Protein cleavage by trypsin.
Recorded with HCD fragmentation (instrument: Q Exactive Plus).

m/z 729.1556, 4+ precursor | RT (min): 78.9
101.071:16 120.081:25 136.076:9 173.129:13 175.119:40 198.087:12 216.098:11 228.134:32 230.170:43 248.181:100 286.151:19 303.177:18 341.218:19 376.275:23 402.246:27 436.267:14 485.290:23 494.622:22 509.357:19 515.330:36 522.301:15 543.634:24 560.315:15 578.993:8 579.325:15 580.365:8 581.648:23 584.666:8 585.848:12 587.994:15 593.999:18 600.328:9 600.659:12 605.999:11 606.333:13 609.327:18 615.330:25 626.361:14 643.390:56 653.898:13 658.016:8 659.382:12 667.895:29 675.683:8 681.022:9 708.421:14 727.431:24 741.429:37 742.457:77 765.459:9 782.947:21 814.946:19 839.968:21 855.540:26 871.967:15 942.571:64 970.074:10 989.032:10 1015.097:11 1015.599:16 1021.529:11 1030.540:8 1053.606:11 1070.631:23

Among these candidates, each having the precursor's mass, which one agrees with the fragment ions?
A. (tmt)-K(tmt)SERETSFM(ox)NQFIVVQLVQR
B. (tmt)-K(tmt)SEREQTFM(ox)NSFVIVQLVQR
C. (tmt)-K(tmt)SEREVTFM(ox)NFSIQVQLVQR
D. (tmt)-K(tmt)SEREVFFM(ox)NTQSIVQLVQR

D. Matched b and y ions per candidate: 6 for A, 8 for B, 8 for C and 18 for D.

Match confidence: 0.99
Peaks accounted for: 742.457 -> y(6), 942.571 -> y(8), 643.390 -> y(5), 230.170 -> tag ion, 175.119 -> y(1), 741.429 -> b(8)++, 515.330 -> y(4), 228.134 -> internal-VQ, 667.895 -> b(7)++, 402.246 -> y(3), 855.540 -> y(7), 120.081 -> Imm-F, 615.330 -> b(11)+++, 543.634 -> b(9)+++, 1070.631 -> y(9), 581.648 -> b(10)+++, 494.622 -> b(8)+++, 341.218 -> internal-IVQ, 814.946 -> b(9)++, 286.151 -> y(2)-NH3, 303.177 -> y(2), 101.071 -> Imm-Q, 871.967 -> b(10)++, 626.361 -> y(5)-NH3, 585.848 -> b(6)-NH3++, 198.087 -> internal-NT-H2O, 659.382 -> b(7)-NH3++, 1021.529 -> b(13)-NH3++, 1053.606 -> y(9)-NH3, 216.098 -> internal-NT, 658.016 -> b(12)+++